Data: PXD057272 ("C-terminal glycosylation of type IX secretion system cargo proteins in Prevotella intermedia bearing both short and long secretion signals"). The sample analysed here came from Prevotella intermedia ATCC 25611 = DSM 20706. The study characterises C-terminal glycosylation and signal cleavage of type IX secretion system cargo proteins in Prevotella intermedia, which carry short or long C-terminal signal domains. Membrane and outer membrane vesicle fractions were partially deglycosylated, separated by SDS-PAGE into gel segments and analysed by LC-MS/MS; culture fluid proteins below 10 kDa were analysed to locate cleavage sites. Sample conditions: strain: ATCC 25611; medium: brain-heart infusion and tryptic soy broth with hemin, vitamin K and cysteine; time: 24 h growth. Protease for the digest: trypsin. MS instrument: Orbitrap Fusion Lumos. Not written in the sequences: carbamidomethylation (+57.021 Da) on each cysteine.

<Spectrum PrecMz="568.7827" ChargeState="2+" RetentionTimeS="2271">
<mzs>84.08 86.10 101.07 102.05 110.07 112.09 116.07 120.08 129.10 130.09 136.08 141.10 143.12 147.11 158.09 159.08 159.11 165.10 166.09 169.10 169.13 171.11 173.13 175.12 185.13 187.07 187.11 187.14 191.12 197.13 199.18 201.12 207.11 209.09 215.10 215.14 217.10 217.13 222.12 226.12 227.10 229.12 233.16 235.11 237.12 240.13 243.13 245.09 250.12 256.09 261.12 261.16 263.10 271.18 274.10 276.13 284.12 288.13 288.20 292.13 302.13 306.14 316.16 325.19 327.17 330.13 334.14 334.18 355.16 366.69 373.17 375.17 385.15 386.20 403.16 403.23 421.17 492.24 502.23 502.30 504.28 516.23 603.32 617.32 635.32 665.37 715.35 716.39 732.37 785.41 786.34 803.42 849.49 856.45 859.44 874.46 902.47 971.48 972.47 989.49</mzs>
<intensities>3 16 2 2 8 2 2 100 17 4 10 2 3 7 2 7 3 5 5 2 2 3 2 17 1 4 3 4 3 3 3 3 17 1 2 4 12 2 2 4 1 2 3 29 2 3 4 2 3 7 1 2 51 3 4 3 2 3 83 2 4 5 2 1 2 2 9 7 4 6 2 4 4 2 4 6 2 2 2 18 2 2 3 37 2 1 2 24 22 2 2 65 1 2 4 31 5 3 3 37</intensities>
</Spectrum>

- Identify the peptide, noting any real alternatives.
  FDASVDVDIR, almost certain

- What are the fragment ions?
  120.08 = Imm-F, 288.20 = y2, 803.42 = y7, 263.10 = b2, 617.32 = y5, 989.49 = y9, 874.46 = y8, 235.11 = a2, 716.39 = y6, 502.30 = y4, 175.12 = y1, 86.10 = Imm-L/I, 334.14 = b3, 256.09 = int(DAS-H2O), 159.08 = int(AS), 403.23 = y3, 306.14 = a3, 187.07 = int(DA), 403.16 = b4-H2O, 274.10 = int(DAS), 302.13 = int(SVD), 201.12 = int(DI-CO), 972.47 = y9-NH3, 187.11 = int(SV), 271.18 = y2-NH3, 159.11 = int(SV-CO), 971.48 = y9-H2O, 158.09 = y1-NH3, 215.10 = int(VD), 856.45 = y8-H2O, 229.12 = int(DI), 112.09 = Imm-R-NH3, 330.13 = int(DVD), 386.20 = y3-NH3, 785.41 = y7-H2O, 169.10 = int(SV-H2O), 373.17 = int(DASV), 284.12 = int(SVD-H2O), 502.23 = b5-H2O, 421.17 = b4, 245.09 = b2-H2O

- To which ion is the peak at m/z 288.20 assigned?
  Ion: y2. m/z: 288.20. Corresponds to the last 2 residues (IR), charge 1+.